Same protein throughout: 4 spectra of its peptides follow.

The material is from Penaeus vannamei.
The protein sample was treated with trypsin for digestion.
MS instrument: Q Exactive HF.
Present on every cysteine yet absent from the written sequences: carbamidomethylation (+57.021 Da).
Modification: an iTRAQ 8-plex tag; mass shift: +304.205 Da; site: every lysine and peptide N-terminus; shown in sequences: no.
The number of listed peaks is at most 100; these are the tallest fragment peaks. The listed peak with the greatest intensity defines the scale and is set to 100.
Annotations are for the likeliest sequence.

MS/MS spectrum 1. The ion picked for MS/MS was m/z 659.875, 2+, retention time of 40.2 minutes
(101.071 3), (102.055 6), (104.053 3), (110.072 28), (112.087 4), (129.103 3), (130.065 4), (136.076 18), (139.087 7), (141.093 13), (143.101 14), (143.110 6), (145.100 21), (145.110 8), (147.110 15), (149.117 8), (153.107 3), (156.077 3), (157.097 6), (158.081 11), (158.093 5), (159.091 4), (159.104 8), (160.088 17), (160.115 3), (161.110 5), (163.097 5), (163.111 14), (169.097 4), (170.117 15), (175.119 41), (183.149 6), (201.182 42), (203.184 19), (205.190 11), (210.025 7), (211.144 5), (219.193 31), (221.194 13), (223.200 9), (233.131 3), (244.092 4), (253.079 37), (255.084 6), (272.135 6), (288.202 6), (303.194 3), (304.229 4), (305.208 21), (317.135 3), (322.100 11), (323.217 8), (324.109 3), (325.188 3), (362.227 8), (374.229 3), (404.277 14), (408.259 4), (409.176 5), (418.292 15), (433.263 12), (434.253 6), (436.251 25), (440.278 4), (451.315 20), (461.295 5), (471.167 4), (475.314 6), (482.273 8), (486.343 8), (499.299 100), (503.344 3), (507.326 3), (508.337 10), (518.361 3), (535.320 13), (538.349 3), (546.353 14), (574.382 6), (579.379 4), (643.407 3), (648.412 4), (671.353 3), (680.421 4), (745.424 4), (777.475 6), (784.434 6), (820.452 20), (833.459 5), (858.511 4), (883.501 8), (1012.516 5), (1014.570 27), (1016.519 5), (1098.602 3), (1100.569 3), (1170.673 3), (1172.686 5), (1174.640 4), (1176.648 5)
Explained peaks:
* 499.299 = y4
* 175.119 = y1
* 436.251 = b1
* 820.452 = b5
* 535.320 = b2
* 482.273 = y4-NH3
* 883.501 = y8
* 272.135 = y2-NH3
* 784.434 = y7
* 158.093 = y1-NH3
* 112.087 = imm(R-NH3)
* 648.412 = b3
* 408.259 = a1
* 104.053 = imm(M)
* 671.353 = y6
* 507.326 = a2
* 325.188 = internal-PLN
What it could be: {"MVIGDPLNR": 0.95}

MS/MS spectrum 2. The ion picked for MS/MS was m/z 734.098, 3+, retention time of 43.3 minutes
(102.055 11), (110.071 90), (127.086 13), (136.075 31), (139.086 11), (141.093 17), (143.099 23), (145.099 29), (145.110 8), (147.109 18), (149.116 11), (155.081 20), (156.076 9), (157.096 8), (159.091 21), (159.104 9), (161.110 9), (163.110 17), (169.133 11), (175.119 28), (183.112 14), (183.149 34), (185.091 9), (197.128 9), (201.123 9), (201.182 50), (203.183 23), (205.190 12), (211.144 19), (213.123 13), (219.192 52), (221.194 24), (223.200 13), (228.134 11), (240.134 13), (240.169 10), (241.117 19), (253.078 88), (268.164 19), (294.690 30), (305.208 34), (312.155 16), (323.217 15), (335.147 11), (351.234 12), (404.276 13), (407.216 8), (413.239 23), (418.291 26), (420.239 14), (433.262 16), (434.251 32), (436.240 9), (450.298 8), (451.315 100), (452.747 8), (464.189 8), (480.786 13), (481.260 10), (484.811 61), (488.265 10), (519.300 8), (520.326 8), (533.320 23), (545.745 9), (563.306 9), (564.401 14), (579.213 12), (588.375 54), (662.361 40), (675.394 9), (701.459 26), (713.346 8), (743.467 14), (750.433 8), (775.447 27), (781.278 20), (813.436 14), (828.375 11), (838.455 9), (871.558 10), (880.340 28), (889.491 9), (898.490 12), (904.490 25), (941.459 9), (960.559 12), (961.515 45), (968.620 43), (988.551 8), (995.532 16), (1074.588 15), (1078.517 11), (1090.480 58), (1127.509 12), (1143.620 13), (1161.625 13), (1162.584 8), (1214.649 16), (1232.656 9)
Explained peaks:
* 451.315 = y1
* 110.071 = imm(H)
* 484.811 = y6²⁺
* 588.375 = y2
* 961.515 = b6
* 968.620 = y6
* 662.361 = b3
* 434.251 = b1
* 294.690 = y2²⁺
* 775.447 = b4
* 701.459 = y3
* 904.490 = b5
* 533.320 = b2
* 413.239 = internal-IEGL
* 268.164 = internal-PGI
* 1214.649 = b9-H2O
* 1074.588 = b7
* 1143.620 = b8-H2O
* 1161.625 = b8
* 351.234 = y3²⁺
* 102.055 = imm(E)
* 871.558 = y5
* 1232.656 = b9
* 520.326 = y7²⁺
What it could be: {"EVEIEGLSAPGIIHK": 0.99}

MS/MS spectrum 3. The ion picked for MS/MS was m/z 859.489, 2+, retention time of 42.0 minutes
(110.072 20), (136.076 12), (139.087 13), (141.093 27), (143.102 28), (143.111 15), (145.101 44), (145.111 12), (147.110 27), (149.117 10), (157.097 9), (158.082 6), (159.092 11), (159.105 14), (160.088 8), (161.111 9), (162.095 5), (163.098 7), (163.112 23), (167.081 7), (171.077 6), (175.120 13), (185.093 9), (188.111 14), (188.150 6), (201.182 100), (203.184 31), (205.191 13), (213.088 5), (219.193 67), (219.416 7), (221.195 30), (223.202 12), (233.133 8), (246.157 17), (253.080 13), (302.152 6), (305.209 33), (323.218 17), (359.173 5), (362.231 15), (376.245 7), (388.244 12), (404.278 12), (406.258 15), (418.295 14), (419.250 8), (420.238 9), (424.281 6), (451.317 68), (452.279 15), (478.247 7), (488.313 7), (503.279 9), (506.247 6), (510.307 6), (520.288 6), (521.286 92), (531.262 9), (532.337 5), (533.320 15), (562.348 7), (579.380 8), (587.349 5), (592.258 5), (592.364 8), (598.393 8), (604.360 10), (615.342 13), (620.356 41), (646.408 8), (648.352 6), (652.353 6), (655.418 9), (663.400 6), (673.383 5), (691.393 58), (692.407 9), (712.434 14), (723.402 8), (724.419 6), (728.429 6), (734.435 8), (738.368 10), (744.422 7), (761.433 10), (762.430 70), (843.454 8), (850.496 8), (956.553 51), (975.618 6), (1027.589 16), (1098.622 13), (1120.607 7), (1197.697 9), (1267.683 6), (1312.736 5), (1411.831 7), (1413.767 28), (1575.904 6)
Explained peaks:
* 521.286 = b2
* 762.430 = b5
* 451.317 = y1
* 691.393 = b4
* 956.553 = y6
* 620.356 = b3
* 1027.589 = y7
* 406.258 = b1
* 712.434 = y4
* 1098.622 = y8
* 503.279 = b2-H2O
* 1197.697 = y9
* 655.418 = y3
* 592.364 = a3
* 598.393 = y2
* 734.435 = a5
* 850.496 = prec-H2O²⁺
* 744.422 = b5-H2O
* 1120.607 = b9
* 648.352 = y10-NH3²⁺
* 302.152 = internal-PFG
* 663.400 = a4
* 1267.683 = b10
* 359.173 = internal-PFGG
* 673.383 = b4-H2O
* 1312.736 = y10
What it could be: {"TDVAAPFGGFK": 0.99}

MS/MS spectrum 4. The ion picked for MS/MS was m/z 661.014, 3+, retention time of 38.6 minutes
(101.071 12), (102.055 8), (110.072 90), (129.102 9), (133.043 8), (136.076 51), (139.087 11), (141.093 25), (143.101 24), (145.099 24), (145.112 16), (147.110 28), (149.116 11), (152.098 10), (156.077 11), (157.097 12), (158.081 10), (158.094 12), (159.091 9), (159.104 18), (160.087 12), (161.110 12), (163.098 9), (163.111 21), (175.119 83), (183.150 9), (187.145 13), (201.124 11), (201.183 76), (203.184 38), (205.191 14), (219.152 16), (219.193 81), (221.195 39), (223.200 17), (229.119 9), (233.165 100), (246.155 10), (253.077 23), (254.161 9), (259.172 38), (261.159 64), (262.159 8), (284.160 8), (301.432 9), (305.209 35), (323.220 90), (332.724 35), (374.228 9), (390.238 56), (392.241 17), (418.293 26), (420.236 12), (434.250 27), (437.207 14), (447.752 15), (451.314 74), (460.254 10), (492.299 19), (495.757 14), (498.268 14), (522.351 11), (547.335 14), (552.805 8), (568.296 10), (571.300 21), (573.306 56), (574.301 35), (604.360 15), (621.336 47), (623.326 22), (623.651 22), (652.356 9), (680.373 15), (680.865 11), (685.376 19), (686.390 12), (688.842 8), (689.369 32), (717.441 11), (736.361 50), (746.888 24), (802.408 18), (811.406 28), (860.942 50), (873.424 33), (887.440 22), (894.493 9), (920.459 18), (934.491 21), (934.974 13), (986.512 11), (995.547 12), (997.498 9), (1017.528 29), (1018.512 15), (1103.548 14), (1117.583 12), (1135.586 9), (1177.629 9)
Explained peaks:
* 110.072 = imm(H)
* 175.119 = y1
* 736.361 = y6
* 621.336 = y5
* 873.424 = y7
* 418.293 = b1
* 492.299 = y4
* 437.207 = y7²⁺
* 158.094 = y1-NH3
* 995.547 = b6
* 986.512 = y8
* 680.865 = b9²⁺
* 246.155 = y2
* 102.055 = imm(E)
What it could be: {"LFVEDSIHDEFVAR": 0.99}

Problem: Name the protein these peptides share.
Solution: 10-formyltetrahydrofolate dehydrogenase (C7M84_014802, A0A3R7PD39).

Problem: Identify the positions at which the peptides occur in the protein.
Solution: EVEIEGLSAPGIIHK (274-288), LFVEDSIHDEFVAR (724-737), MVIGDPLNR (745-753), TDVAAPFGGFK (877-887).

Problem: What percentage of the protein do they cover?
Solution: They cover 5% of the protein, 49 of its 913 residues.